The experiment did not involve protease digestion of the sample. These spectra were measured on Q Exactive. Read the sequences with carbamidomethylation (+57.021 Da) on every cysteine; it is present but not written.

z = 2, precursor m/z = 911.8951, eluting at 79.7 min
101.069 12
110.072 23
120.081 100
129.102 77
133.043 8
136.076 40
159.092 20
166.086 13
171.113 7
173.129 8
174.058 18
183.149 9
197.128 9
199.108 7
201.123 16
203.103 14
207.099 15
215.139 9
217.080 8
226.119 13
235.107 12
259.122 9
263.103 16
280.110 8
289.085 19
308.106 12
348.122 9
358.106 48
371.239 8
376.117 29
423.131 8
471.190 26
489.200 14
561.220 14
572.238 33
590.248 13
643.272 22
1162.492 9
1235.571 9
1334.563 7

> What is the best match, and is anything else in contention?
{"[Acetyl]-MDSLTAANNKFCFDF": 0.99}

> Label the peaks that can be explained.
[(120.081, "imm F"), (133.043, "imm C(cam)"), (166.086, "y1"), (173.129, "int. SL-CO"), (174.058, "b1"), (197.128, "int. LT-H2O"), (201.123, "int. SL"), (215.139, "int. LT"), (263.103, "y2-H2O"), (280.110, "int. FC-CO"), (289.085, "b2"), (308.106, "int. FC"), (348.122, "a3"), (358.106, "b3-H2O"), (376.117, "b3"), (423.131, "int. CFD"), (471.190, "b4-H2O"), (489.200, "b4"), (572.238, "b5-H2O"), (590.248, "b5"), (643.272, "b6-H2O"), (1162.492, "y9"), (1235.571, "b11")]

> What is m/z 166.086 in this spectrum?
Ion y1 is the peak at m/z 166.086: the last residue (F), charge 1+.

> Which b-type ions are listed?
b1, b2, b3, b4, b5 and b11.

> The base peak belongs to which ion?
The annotation at m/z 120.081 is imm F, which stands for the immonium ion of phenylalanine.

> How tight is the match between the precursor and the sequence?
The calculated m/z equals 911.8924; accordingly, the error equals +3.0 ppm.